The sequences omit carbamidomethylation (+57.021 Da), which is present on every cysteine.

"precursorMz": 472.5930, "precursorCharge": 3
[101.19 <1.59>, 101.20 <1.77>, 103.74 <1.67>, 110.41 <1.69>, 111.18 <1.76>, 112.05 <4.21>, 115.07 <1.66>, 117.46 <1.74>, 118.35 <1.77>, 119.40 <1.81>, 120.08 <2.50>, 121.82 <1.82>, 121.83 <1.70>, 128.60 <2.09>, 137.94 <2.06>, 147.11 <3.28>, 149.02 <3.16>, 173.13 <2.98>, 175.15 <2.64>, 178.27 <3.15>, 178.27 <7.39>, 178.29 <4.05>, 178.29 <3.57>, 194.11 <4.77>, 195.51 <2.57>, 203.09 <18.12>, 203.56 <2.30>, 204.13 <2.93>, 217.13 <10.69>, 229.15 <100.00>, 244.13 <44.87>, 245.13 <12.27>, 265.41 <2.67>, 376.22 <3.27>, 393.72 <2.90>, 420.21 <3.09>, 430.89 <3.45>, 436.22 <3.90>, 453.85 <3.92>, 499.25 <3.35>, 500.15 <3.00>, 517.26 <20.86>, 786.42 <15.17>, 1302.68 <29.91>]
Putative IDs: {"LSNRPAFLPSEGK": "99%"}
Modifications: none
Error: +0.2 ppm
Matched intensity: 25%
From protein: Uncharacterized protein (A0A913WUE9)
Measured neutral mass: 1414.757 Da
Residues whose order the peaks leave open: S2-F7, S10-E11
Matched peaks:
mz,ion
147.11,y1
204.13,y2
420.21,y4
517.26,y5
1302.68,y12
786.42,b7
393.72,b7^2
499.25,y5-18
173.13,a2
120.08,F immonium

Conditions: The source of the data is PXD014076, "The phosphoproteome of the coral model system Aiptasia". The biological source of the sample is Exaiptasia diaphana. Sample details: material: whole anemones; extract: TiO2 phosphopeptide enrichment after high pH fractionation. The digestion used trypsin. These are deconvoluted peaks, so an ion of higher charge, the precursor included, can appear at its 1+ m/z.